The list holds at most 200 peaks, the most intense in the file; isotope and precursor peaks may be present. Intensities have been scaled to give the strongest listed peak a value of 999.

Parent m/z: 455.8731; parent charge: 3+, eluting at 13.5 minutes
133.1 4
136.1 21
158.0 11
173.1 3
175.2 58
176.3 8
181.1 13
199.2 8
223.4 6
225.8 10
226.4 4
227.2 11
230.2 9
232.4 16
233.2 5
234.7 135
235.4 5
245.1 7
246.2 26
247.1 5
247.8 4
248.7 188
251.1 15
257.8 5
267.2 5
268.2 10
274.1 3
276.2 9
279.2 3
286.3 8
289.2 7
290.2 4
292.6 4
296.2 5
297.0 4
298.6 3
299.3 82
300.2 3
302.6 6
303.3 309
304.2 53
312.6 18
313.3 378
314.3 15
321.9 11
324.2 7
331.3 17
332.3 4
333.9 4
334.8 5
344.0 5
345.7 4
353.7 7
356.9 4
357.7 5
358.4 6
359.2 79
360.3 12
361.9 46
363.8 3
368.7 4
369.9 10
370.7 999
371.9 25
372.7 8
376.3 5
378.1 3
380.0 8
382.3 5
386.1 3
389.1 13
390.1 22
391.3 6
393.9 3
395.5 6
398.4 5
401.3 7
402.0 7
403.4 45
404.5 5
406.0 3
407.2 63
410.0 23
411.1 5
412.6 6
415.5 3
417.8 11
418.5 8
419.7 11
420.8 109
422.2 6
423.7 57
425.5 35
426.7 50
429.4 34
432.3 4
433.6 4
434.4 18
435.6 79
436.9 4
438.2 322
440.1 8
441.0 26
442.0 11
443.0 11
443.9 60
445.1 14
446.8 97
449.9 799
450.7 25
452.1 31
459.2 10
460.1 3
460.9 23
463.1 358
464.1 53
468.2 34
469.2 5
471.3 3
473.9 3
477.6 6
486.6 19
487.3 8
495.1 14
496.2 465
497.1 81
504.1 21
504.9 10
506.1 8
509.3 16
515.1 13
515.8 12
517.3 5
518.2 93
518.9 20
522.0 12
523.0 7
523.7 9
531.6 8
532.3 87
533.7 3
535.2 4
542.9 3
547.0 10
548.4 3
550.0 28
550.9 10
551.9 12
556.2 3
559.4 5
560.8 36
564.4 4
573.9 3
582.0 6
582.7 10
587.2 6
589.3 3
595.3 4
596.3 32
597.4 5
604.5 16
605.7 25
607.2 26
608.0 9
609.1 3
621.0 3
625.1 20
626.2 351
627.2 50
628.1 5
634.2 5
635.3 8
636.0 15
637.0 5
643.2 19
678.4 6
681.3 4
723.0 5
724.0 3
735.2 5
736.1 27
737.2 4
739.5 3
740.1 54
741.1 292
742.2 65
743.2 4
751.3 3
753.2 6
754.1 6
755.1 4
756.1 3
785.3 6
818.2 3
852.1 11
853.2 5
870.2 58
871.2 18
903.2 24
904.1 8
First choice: [+229.1629]-EHEDYC[+57.0215]GAR
Est. probability: 99%
Precursor error: -0.5 ppm | Bond coverage: 8 of 8 | Species: Mus musculus | Residues the ladder does not order: none
Interpreted peaks:
136.1  immonium Y
175.2  y1
246.2  y2
248.7  b2^2+
303.3  y3
313.3  b3^2+ or y5^2+
359.2  b1
360.3  b1 13C
370.7  b4^2+
435.6  y7^2+
449.9  precursor-H2O^3+
463.1  y4
464.1  y4 13C
468.2  a2
496.2  b2
497.1  b2 13C
504.1  y8^2+
532.3  b6^2+
560.8  b7^2+
596.3  b8^2+
607.2  b3-H2O
608.0  b3-H2O 13C
626.2  y5
627.2  y5 13C
741.1  y6
742.2  y6 13C
870.2  y7
871.2  y7 13C

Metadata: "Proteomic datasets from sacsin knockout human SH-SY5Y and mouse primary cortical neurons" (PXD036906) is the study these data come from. The sample derives from Mus musculus. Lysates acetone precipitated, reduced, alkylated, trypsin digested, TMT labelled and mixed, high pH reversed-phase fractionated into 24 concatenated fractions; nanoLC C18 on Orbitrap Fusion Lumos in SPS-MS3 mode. For digestion, trypsin was used. Fragmentation was carried out by CID. Expect fragment mass errors of up to 0.5 m/z.